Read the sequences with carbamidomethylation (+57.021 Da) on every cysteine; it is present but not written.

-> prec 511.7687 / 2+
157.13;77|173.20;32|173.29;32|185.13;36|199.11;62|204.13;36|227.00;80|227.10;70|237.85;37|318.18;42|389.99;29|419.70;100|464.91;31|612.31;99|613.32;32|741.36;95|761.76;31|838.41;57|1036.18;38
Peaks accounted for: 204.13 is y_2 | 318.18 is y_3 | 612.31 is y_5 | 741.36 is y_6 | 838.41 is y_7 | 419.70 is y_7++ | 185.13 is b_2 | 157.13 is a_2 | 199.11 is PE-CO internal | 227.10 is PE internal
Putative peptide: ALPEFFNGK - confident
Modified residues: none
Theoretical neutral mass: 1021.5233 Da
Precursor mass error: -0.4 ppm
Explained intensity: 66%
Residues the ladder does not order: A1-L2, G8-K9

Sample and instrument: In terms of species, the sample is from Homo sapiens. Sample conditions: treatment: bait: KAT6A-TIF2 fusion. The digesting enzyme was trypsin. The peptide ions were fragmented by HCD; the mass spectrometer was Orbitrap Exploris 480.